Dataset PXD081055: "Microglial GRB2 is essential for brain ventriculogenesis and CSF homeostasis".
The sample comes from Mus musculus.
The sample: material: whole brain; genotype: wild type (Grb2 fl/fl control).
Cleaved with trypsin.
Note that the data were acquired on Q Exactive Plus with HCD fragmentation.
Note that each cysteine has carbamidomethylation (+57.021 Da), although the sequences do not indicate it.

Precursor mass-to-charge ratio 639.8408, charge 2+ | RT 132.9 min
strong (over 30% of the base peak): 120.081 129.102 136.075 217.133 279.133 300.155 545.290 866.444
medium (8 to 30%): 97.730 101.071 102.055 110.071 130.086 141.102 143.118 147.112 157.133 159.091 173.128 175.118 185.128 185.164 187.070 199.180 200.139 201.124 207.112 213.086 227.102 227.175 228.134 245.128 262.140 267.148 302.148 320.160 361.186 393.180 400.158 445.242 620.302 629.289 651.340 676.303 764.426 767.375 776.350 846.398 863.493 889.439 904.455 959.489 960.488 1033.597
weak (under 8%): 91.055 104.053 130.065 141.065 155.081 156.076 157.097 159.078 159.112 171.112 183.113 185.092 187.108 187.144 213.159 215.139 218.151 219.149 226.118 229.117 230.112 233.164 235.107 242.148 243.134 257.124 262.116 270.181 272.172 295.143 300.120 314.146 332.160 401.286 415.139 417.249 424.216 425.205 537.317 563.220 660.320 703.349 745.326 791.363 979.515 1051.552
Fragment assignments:
ion	m/z
y1	147.112
y2	262.140
y3	393.180
y6	620.302
y7	767.375
y8	866.444
y9	979.515
b2	187.070
b3	300.155
y1-H2O	129.102
y1-NH3	130.086
y6-NH3++	302.148
y8-NH3++	425.205
a2	159.078
int. GGL	228.134
int. FGG	262.116
int. VFGG	361.186
int. IVFG	417.249
Imm-E	102.055
Imm-M	104.053
Imm-F	120.081
Candidate: GELIVFGGLMDK - almost certain
Molecular formula: C58H95N13O17S
Error: -1.5 ppm
Matched intensity: 34%
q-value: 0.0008
From protein: F-box only protein 42 (Fbxo42, Q6PDJ6)
Protein positions: 686-697
Organism: Mus musculus
Precursor neutral mass: 1277.667 Da
Residues the ladder does not order: G1-E2, G7-L9